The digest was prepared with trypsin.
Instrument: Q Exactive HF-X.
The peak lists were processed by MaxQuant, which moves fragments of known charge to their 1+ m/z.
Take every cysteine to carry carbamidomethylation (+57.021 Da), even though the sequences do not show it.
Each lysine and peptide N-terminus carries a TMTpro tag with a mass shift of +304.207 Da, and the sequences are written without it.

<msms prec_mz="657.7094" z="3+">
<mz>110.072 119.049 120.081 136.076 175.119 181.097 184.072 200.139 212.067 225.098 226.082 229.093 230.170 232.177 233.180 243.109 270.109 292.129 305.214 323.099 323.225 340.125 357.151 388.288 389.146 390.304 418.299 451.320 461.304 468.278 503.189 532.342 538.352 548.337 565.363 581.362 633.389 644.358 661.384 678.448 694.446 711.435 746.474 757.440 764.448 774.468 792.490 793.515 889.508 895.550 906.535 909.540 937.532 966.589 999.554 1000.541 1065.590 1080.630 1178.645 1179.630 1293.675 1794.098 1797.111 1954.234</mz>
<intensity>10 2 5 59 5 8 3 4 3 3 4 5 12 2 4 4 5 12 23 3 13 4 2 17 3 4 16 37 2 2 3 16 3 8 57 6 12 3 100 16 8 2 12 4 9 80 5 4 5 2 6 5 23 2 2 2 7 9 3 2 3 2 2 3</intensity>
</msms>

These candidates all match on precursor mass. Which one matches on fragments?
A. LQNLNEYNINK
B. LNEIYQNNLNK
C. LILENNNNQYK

Candidate B. The counts of b and y ions that match are 7 for A, 13 for B and 2 for C.

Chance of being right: 0.99
Peaks accounted for: [(136.076, "imm. Y"), (229.093, "NN internal"), (243.109, "QN internal"), (292.129, "YQ internal"), (305.214, "tag ion"), (357.151, "QNN internal"), (390.304, "a1"), (418.299, "b1"), (451.320, "y1"), (532.342, "b2"), (548.337, "y2-NH3"), (565.363, "y2"), (633.389, "a3"), (644.358, "b3-NH3"), (661.384, "b3"), (678.448, "y3"), (746.474, "a4"), (757.440, "b4-NH3"), (774.468, "b4"), (792.490, "y4"), (889.508, "y5-NH3"), (906.535, "y5"), (909.540, "a5"), (937.532, "b5"), (1065.590, "b6"), (1179.630, "b7"), (1293.675, "b8")]